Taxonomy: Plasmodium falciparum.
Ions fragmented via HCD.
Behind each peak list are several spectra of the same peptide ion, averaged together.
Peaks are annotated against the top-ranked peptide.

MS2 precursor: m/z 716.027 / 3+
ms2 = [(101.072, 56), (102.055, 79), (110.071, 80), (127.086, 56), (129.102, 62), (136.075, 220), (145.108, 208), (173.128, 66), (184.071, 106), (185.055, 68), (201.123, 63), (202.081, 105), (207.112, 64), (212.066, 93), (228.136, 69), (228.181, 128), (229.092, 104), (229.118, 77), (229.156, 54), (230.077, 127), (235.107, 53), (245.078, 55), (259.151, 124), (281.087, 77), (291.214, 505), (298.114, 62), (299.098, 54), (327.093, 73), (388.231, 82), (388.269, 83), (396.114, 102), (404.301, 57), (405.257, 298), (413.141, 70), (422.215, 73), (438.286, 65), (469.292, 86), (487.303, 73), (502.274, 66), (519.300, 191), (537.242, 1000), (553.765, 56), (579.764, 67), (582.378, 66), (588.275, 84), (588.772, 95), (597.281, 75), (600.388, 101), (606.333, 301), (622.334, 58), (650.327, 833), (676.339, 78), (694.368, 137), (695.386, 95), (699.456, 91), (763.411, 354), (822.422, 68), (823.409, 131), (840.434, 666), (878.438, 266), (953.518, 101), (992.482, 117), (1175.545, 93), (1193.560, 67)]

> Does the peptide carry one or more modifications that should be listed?
Yes, the peptide has an iTRAQ 4-plex tag on the N-terminus and an iTRAQ 4-plex tag on K16.

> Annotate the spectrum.
291.21 is y1, 405.26 is y2, 519.30 is y3, 606.33 is y4, 840.43 is y6, 953.52 is y7, 259.15 is b1, 422.22 is b2, 537.24 is b3, 650.33 is b4, 763.41 is b5, 878.44 is b6, 992.48 is b7, 1193.56 is b9, 388.23 is y2-NH3, 502.27 is y3-NH3, 676.34 is y5-NH3, 822.42 is y6-H2O, 823.41 is y6-NH3, 1175.55 is b9-H2O, 622.33 is a4, 173.13 is int(SI-CO), 184.07 is int(NS-H2O), 201.12 is int(SI), 202.08 is int(NS), 207.11 is int(FS-CO), 229.09 is int(NN), 229.12 is int(DI), 230.08 is int(DN), 235.11 is int(FS), 136.08 is immonium Y, 145.11 is intact tag

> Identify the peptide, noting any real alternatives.
(+144.10)-NYDIIDNNSIFSSNNK(+144.10)
ID confidence: 0.99

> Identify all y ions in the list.
y1, y2, y3, y4, y6 and y7.

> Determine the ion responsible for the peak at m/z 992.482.
m/z 992.482 is b7: the first 7 residues (NYDIIDN), charge 1+.